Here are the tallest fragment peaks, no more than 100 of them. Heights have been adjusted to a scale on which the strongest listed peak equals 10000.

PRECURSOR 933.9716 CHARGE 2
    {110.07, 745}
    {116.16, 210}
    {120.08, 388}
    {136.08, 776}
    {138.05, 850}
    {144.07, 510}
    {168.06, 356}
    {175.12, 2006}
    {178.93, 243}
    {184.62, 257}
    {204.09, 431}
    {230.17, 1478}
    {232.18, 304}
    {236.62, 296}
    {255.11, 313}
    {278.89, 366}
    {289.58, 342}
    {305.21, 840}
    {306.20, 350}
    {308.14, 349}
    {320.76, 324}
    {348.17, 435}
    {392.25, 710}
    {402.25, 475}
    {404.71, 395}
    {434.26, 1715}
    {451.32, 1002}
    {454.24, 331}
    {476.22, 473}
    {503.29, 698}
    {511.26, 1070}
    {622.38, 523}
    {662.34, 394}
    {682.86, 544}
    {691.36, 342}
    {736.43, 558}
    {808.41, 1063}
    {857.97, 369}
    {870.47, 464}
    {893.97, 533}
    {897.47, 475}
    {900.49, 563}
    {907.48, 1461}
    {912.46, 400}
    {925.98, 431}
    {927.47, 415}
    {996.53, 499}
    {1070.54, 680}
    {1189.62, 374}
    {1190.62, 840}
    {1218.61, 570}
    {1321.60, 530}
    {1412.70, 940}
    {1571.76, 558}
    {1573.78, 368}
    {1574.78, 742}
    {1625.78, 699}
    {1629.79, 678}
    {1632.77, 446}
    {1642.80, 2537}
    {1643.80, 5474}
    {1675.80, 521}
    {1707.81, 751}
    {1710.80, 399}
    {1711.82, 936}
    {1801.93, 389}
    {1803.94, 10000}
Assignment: (+304.21)-SGGSSQVYFM(+15.99)TLNR (99%)
Formula: C74[13C]7H128N20[15N]2O26S | Theoretical neutral mass: 1865.9266 Da | Mass error: +1.1 ppm | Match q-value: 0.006 | Protein: Misshapen-like kinase 1 (Mink1, Q9JM52) | Protein positions: 1289-1302 | Organism: Mus musculus
Matched peaks:
y1+: 175.12
y3+: 402.25
y4+: 503.29
b1+: 392.25
b6+: 808.41
b7+: 907.48
b8+: 1070.54
b5-H2O+: 662.34
b13-NH3+: 1675.80
imm F: 120.08
imm Y: 136.08
whole tag: 305.21

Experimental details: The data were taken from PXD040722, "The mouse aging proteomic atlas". Species of origin: Mus musculus. Conditions of this sample: strain: C57BL/6J; genotype: wild type; mixed in run: ages 6, 15, 24 and 30 months. Peptides were produced with trypsin as the protease. Mass spectrometer: Orbitrap Fusion Lumos.